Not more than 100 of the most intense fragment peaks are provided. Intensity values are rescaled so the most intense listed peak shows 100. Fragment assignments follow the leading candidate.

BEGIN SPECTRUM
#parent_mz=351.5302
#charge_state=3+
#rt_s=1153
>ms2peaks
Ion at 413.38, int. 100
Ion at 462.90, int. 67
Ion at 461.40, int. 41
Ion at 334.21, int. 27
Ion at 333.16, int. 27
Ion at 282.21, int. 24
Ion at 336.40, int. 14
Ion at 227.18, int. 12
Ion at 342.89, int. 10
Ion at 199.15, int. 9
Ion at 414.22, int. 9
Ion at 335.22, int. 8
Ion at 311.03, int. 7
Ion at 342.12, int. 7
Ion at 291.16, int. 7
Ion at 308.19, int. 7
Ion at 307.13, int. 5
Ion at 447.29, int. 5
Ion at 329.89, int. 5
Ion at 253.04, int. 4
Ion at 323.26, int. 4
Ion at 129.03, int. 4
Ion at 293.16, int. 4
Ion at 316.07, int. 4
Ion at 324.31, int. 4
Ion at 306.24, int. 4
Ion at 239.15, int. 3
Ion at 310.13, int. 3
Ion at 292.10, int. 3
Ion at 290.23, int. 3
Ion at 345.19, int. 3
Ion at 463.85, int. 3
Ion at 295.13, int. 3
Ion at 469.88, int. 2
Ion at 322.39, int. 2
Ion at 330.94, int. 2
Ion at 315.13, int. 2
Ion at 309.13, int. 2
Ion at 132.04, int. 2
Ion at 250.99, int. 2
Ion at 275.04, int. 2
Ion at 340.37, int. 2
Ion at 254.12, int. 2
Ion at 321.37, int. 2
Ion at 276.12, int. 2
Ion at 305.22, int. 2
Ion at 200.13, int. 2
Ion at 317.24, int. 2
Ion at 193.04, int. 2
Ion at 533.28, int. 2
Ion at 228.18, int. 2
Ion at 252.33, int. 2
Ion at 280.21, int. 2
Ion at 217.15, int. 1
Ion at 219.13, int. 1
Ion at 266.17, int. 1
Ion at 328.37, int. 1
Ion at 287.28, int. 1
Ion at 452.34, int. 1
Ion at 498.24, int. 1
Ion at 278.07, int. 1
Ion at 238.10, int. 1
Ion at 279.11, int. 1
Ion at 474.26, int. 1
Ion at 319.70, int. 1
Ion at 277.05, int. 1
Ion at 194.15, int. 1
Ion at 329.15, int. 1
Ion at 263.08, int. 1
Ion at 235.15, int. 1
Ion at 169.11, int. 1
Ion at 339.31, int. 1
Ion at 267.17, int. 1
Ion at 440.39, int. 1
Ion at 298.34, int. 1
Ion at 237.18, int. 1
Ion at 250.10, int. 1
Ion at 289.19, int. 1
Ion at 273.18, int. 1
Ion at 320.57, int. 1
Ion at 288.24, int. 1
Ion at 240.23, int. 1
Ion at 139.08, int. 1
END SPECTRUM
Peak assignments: y1 (132.04), y7^2+ (413.38), y8^2+ (462.90), b2 (129.03), b9^2+ (461.40)
Peptide: GAVHDVKDVL
P(correct): 98%
Other candidates: none
Modifications: none
Elemental formula: C46H77N13O15
Precursor mass error: +2.4 ppm
Matched intensity: 42%
Bond coverage: 3 of 9
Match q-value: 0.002
Species: Homo sapiens
Precursor neutral mass: 1051.569 Da
Peptide ends: one end was not made by the enzyme
Residues the ladder does not order: G1-A2, H4-V9

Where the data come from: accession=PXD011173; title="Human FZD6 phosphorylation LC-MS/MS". The material is from Homo sapiens. For digestion, trypsin was used. The measurements used LTQ Orbitrap Velos as the mass spectrometer and CID for fragmentation. Fragment m/z values are accurate only to about 0.5.